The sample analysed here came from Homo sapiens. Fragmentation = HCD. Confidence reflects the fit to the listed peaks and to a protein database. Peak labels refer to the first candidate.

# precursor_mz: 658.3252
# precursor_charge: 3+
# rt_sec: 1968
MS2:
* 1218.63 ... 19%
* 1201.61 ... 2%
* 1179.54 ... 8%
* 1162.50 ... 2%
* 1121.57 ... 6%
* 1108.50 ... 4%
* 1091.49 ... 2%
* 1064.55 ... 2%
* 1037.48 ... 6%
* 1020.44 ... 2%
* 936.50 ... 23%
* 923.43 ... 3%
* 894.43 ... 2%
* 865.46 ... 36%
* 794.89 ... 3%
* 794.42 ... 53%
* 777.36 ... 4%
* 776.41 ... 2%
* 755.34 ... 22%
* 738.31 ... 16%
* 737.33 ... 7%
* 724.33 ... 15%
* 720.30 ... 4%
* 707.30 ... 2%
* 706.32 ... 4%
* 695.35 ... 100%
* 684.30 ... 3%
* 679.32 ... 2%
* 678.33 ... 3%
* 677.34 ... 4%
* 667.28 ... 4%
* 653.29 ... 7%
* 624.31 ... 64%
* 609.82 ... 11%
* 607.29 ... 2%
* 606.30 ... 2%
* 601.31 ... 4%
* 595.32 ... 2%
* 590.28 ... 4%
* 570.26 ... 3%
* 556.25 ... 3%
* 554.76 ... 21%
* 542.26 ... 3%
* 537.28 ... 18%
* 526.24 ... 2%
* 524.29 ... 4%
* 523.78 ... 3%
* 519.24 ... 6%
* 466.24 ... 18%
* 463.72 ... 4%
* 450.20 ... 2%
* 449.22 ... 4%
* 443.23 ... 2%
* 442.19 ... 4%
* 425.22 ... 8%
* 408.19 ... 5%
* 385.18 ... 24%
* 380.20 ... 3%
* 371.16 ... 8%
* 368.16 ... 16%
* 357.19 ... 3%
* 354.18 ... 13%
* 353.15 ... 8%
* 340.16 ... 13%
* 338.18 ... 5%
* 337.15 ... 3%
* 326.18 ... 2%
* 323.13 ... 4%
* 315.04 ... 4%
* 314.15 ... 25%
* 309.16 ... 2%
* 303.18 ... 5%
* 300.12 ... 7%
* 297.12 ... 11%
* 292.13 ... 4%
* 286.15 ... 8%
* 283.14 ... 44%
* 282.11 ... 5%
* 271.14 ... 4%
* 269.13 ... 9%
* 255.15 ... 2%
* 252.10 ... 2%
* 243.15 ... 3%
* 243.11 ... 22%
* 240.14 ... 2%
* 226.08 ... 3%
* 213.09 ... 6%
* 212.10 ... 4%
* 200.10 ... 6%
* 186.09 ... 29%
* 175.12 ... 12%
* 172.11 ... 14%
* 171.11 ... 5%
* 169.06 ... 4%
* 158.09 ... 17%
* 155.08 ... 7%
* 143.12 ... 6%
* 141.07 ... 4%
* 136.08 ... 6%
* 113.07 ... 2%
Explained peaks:
mz,ion
175.12,y1 +R
303.18,y2 +Q
466.24,y3 +Y
537.28,y4 +A
624.31,y5 +S
695.35,y6 +A
794.42,y7 +V
865.46,y8 +A
936.50,y9 +A
1064.55,y10 +Q
1121.57,y11 +G
1218.63,y12 +P
609.82,y12^2
794.89,y16^2
186.09,b2 +NA
243.11,b3 +G
314.15,b4 +A
385.18,b5 +A
684.30,b8 +PDS
755.34,b9 +A
1037.48,b12 +PGQ
1108.50,b13 +A
1179.54,b14 +A
286.15,y2-NH3
449.22,y3-NH3
606.30,y5-H2O
607.29,y5-NH3
677.34,y6-H2O
678.33,y6-NH3
776.41,y7-H2O
523.78,y10-H2O^2
1201.61,y12-NH3
601.31,y12-NH3^2
169.06,b2-NH3
226.08,b3-NH3
297.12,b4-NH3
368.16,b5-NH3
667.28,b8-NH3
737.33,b9-H2O
738.31,b9-NH3
1020.44,b12-NH3
1091.49,b13-NH3
158.09,a2
357.19,a5
143.12,int(AV-CO)
155.08,int(PG)
171.11,int(AV)
172.11,int(QA-CO)
200.10,int(QA)
213.09,int(PD)
240.14,int(AAP)
271.14,int(QAA)
282.11,int(PDS-H2O)
283.14,int(PGQ)
292.13,int(YQ)
300.12,int(PDS)
354.18,int(APGQ)
371.16,int(APDS)
425.22,int(PGQAA)
450.20,int(SAYQ)
524.29,int(PGQAAV)
136.08,imm(Y)
Best candidate: NAGAAPDSAPGQAAVASAYQR, 0.99
Mods: none; Elemental formula: C82H129N27O30; Theoretical neutral mass: 1971.9399 Da; Precursor error: +7.0 ppm; Protein match: Phenylethanolamine N-methyltransferase (PNMT, P11086); Stretches of unproven order: N1-A2, P6-S8